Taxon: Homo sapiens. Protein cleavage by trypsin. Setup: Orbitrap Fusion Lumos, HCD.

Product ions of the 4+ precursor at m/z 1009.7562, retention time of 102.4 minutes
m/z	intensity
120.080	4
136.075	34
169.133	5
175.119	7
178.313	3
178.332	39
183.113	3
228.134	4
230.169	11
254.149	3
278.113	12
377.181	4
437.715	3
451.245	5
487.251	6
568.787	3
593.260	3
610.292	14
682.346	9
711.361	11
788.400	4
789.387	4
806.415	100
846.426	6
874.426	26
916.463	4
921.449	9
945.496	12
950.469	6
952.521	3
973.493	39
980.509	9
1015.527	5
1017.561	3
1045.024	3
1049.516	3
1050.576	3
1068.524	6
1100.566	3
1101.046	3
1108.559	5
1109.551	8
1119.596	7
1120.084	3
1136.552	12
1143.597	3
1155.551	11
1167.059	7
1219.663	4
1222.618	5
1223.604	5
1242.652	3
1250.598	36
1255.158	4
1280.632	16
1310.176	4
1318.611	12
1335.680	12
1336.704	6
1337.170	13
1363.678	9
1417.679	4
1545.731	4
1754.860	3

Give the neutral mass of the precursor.
It is 4034.996 Da, since (m/z − 1.00728) × 4 gives that value.

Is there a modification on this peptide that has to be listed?
Yes, specifically a TMT 6/10/11-plex tag on K19.

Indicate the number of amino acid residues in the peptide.
Residue count: 33.

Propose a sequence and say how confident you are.
1. RFFPYYVYNIIGGLDEEGK[TMT6plex]GAVYSFDPVGSYQR 0.99

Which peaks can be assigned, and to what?
m/z 120.080: Imm-F
m/z 136.075: Imm-Y
m/z 175.119: y1
m/z 228.134: int(NI)
m/z 230.169: tag ion
m/z 254.149: int(PVG)
m/z 278.113: int(YN)
m/z 377.181: int(VYN)
m/z 437.715: b6(2+)
m/z 451.245: b3
m/z 487.251: b7(2+)
m/z 568.787: b8(2+)
m/z 593.260: y5-NH3
m/z 610.292: y5
m/z 682.346: b10(2+)
m/z 711.361: b5
m/z 788.400: y7-H2O
m/z 789.387: y7-NH3
m/z 806.415: y7
m/z 846.426: a6
m/z 874.426: b6
m/z 921.449: y8
m/z 945.496: a7
m/z 973.493: b7
m/z 980.509: y16(2+)
m/z 1045.024: y17(2+)
m/z 1101.046: y18-NH3(2+)
m/z 1108.559: a8
m/z 1109.551: y18(2+)
m/z 1136.552: b8
m/z 1155.551: y10
m/z 1167.059: y19(2+)
m/z 1223.604: y20(2+)
m/z 1250.598: b9
m/z 1280.632: y22(2+)
m/z 1310.176: b21(2+)
m/z 1318.611: y11
m/z 1335.680: a10
m/z 1337.170: y23(2+)
m/z 1363.678: b10
m/z 1417.679: y12
m/z 1545.731: y14

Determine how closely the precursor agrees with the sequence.
The calculated value is m/z 1009.7584, and the resulting error is -2.2 ppm.

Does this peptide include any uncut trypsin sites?
2, located after R1 and K19.

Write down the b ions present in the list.
b3, b5, b6, b7, b8, b9, b10 and b21.

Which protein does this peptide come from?
Proteasome subunit beta type-1 (PSMB1, P20618), residues 128 to 160.